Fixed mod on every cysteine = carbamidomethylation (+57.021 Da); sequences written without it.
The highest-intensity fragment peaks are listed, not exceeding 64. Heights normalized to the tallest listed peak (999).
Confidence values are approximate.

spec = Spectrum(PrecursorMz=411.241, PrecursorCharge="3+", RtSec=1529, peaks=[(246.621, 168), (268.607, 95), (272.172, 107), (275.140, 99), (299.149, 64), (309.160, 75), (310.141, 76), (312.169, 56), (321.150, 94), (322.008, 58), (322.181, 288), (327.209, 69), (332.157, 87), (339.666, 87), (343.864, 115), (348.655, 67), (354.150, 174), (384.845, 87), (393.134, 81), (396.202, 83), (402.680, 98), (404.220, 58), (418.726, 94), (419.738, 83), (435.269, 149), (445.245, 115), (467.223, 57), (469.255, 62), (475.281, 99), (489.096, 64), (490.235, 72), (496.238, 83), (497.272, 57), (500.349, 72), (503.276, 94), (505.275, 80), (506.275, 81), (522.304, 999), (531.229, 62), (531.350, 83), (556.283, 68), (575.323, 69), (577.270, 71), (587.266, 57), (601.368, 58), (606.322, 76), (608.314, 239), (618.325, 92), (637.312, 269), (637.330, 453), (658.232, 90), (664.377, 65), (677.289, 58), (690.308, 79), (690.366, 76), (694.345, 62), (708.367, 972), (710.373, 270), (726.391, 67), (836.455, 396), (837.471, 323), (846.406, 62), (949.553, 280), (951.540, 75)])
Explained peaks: 435.27 (y3) | 522.30 (y4) | 637.33 (y5) | 708.37 (y6) | 836.46 (y7) | 949.55 (y8) | 475.28 (y8++) | 505.28 (y4-NH3) | 690.37 (y6-H2O)
Leading candidate: GKPLKADSLFR, 0.99
Chemical formula: C56H94N16O15
Matched intensity: 39%
Protein match: Beta-lactamase family protein (CCNA_03294, A0A0H3CB89)
Measured neutral mass: 1230.701 Da

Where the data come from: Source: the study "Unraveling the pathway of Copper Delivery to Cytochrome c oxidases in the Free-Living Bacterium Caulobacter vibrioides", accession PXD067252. Sample from Caulobacter vibrioides NA1000. Sample details: strain: NA1000; material: whole cells. Peptides were produced with trypsin as the protease. Mass spectrometer used: timsTOF Pro.